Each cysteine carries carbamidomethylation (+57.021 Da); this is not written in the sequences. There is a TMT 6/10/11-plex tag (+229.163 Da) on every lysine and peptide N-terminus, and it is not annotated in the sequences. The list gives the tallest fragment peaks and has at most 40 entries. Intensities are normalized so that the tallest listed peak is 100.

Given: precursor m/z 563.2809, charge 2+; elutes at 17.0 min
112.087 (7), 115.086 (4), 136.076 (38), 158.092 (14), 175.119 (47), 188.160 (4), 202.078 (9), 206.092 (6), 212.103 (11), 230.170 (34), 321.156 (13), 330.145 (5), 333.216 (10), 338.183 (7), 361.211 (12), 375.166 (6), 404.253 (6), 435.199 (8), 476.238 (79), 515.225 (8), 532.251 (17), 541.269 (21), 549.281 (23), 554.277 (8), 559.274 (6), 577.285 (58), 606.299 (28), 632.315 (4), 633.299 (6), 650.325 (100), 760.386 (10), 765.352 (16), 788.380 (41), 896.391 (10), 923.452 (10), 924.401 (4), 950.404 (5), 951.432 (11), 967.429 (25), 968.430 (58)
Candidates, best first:
  MDTPNYR | 98%
Molecular formula: C45[13C]4H77N12[15N]O15S; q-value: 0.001; Precursor neutral mass: 1124.547 Da; Residues whose order the peaks leave open: P4-N5
Assignments:
Imm-R-NH3: 112.087
Imm-Y: 136.076
y1-NH3: 158.092
y1: 175.119
int(PN): 212.103
cleaved tag: 230.170
y2-NH3: 321.156
a1: 333.216
y2: 338.183
b1: 361.211
int(PNY): 375.166
y3-NH3: 435.199
b2: 476.238
y4-NH3: 532.251
y4: 549.281
p-H2O^2: 554.277
b3-H2O: 559.274
b3: 577.285
y5-H2O: 632.315
y5-NH3: 633.299
y5: 650.325
a5: 760.386
y6: 765.352
b5: 788.380

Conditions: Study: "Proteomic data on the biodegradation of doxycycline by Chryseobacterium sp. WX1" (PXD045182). Sample organism: Chryseobacterium sp. P567. Sample conditions: strain: WX1; material: cells; time: 24 h; medium: doxycycline degradation medium. Proteins were cut into peptides with trypsin. Fragmentation was carried out by HCD, with Orbitrap Exploris 480 as the instrument.